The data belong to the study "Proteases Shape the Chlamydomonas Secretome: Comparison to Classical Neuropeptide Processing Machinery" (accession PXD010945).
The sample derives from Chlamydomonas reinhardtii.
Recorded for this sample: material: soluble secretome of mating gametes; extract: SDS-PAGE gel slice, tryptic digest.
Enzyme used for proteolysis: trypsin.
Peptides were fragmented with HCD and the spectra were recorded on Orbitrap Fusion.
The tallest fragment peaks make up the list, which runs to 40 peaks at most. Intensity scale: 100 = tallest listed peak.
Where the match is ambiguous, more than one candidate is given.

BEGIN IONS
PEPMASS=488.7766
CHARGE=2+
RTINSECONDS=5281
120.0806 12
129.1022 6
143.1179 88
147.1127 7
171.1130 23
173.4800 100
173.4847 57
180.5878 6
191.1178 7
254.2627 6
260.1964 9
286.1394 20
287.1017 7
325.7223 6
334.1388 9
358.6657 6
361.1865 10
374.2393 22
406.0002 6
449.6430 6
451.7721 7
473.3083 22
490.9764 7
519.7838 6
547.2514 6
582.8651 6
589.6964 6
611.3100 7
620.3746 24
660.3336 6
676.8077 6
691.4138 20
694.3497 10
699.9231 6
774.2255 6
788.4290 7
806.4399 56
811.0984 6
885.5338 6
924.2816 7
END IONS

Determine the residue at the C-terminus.
Residue: lysine (K).

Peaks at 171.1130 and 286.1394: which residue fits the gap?
The spacing comes out at 115.0264. That corresponds to aspartate (D), residue mass 115.0269.

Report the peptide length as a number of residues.
A total of 9 residues.

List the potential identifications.
* GLDAFVNLK (near certain, 99%)

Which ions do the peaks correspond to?
  120.0806 Imm-F
  129.1022 y1-H2O
  143.1179 a2
  147.1127 y1
  171.1130 b2
  260.1964 y2
  286.1394 b3
  334.1388 int DAF
  361.1865 int FVN
  374.2393 y3
  473.3083 y4
  620.3746 y5
  691.4138 y6
  788.4290 y7-H2O
  806.4399 y7

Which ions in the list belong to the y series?
y1, y2, y3, y4, y5, y6 and y7.